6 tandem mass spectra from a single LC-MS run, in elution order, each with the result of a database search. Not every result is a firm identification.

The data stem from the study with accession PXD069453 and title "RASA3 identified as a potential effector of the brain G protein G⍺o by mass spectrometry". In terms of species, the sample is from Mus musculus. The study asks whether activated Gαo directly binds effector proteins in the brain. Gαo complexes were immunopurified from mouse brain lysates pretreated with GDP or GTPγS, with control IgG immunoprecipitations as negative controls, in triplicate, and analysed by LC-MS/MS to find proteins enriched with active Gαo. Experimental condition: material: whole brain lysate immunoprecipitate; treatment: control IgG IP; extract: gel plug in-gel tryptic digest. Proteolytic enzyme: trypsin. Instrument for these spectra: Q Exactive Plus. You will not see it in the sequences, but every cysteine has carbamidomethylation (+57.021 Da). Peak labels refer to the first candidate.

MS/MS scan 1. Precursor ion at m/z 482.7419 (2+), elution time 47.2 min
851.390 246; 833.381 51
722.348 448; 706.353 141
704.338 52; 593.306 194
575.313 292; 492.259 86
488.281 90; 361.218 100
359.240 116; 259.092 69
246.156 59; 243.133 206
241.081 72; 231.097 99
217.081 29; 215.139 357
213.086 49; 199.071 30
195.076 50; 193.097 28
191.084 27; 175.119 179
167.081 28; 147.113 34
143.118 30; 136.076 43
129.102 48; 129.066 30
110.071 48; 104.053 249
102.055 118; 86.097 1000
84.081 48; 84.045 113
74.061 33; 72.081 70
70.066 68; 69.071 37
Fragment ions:
mz,ion
86.10,imm(L/I)
722.35,y6
215.14,a2
104.05,imm(M)
851.39,y7
243.13,b2
593.31,y5
175.12,y1
102.06,imm(E)
84.05,imm(E-18)
361.22,y3
231.10,int. ET
492.26,y4
72.08,imm(V)
704.34,y6-18
833.38,y7-18
213.09,int. ET-18
74.06,imm(T)
Call: IEETMSVR
Posterior probability: 99%
Theoretical neutral mass: 963.4695 Da
Mass error: -0.3 ppm
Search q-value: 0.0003
Organism: Mus musculus
Probable co-eluting peptide: EEMSELAR (2+), giving y2 246.16, b2 259.09, y3 359.24, y4 488.28, y5 575.31, y6 706.35

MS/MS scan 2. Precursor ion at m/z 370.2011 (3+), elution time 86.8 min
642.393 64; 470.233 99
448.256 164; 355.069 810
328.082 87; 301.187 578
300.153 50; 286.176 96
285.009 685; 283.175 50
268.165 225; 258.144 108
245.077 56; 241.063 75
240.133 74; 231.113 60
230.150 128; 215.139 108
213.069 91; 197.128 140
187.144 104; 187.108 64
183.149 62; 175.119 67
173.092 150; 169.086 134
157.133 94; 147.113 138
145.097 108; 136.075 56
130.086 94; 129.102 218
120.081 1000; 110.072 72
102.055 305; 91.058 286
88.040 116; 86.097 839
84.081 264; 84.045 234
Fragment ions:
mz,ion
120.08,imm(F)
86.10,imm(L/I)
301.19,y3-18
102.06,imm(E)
84.08,imm(K-17)
84.05,imm(E-18)
268.17,b3-18
129.10,y1-18
448.26,y4-18
173.09,int. TA
197.13,b2-18
147.11,y1
230.15,y2-18
88.04,imm(D)
215.14,b2
145.10,int. TA-28
187.14,a2
286.18,b3
130.09,y1-17
245.08,int. DE
300.15,int. ALD
Call: ITALDEFATK
Posterior probability: 90%
Theoretical neutral mass: 1107.5812 Da
Mass error: +0.3 ppm
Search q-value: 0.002
Organism: Mus musculus

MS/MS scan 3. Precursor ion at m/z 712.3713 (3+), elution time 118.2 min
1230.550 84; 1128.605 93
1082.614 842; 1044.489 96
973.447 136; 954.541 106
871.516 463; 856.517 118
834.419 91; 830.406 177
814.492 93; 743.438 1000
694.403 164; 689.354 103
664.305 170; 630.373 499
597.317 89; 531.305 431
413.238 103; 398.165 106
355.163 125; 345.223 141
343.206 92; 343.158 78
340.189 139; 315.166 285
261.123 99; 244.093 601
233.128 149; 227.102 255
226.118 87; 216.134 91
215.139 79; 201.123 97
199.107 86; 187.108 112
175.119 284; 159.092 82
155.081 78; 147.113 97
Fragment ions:
mz,ion
630.37,y5
871.52,y8
531.31,y4
175.12,y1
830.41,b8
345.22,y3
355.16,int. PGAE
814.49,y7
216.13,b2
226.12,int. PGA
199.11,b2-17
159.09,imm(W)
Call: SKPYPGAELSSM[+15.9949]GAIVWAVR
Posterior probability: 90%
Theoretical neutral mass: 2134.0881 Da
Mass error: +1.9 ppm
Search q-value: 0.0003
Organism: Mus musculus

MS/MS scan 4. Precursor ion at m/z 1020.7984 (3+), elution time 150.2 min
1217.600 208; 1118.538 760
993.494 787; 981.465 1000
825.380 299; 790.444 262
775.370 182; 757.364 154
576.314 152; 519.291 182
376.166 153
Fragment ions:
mz,ion
981.47,y10
1118.54,y11
825.38,y8
1217.60,y12
757.36,b7-64
376.17,b3
Call: MPFGQLM[+15.9949]SEFGGSGTGGWVHGVSFSASGNR
Posterior probability: 45%
Could also be: M[+15.9949]PFGQLMSEFGGSGTGGWVHGVSFSASGNR, 10%

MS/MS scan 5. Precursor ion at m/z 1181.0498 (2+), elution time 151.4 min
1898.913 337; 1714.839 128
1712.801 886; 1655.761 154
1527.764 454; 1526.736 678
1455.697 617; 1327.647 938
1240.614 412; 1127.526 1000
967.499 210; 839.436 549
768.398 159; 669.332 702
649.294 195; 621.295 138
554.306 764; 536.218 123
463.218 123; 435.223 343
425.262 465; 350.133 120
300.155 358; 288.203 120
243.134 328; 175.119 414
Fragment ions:
mz,ion
1127.53,y9
1327.65,y11
1712.80,y15
554.31,y4
669.33,y5
1526.74,y13
1455.70,y12
839.44,y7
425.26,y3
175.12,y1
1240.61,y10
300.16,b3
435.22,a4
243.13,b2
967.50,y8
649.29,b5
768.40,y6
463.22,b4
288.20,y2
350.13,int. EGY
Call: LEGYWGEAQSLCQAVDEHLR
Posterior probability: 99%
Theoretical neutral mass: 2360.0855 Da
Mass error: -0.2 ppm
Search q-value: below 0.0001
Organism: Mus musculus

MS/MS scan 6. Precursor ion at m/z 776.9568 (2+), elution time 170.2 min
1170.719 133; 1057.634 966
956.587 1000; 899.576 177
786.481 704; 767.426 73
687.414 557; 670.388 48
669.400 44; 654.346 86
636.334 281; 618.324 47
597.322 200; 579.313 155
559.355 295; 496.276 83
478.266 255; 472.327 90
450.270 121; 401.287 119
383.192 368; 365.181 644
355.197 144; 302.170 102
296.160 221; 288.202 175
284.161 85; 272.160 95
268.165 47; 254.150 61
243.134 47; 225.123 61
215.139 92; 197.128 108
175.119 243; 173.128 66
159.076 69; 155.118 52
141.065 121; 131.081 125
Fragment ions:
mz,ion
956.59,y9
1057.63,y10
786.48,y7
365.18,b4-18
687.41,y6
383.19,b4
559.36,y5
636.33,b7-18
478.27,b5-18
175.12,y1
296.16,b3
597.32,b6
288.20,y2
579.31,b6-18
355.20,a4
1170.72,y11
131.08,int. AS-28
141.07,int. AS-18
401.29,y3
197.13,a2
302.17,int. SLT
272.16,int. IAS
215.14,int. LT
472.33,y4
654.35,b7
284.16,int. SLT-18
496.28,b5
767.43,b8
159.08,int. AS
254.15,int. IAS-18
225.12,b2
670.39,y6-17
268.17,a3
669.40,y6-18
Call: [-17.0265]-QIASLTGLVQSALLR
Posterior probability: 99%
Theoretical neutral mass: 1551.8984 Da
Mass error: +0.4 ppm
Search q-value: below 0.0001
Organism: Mus musculus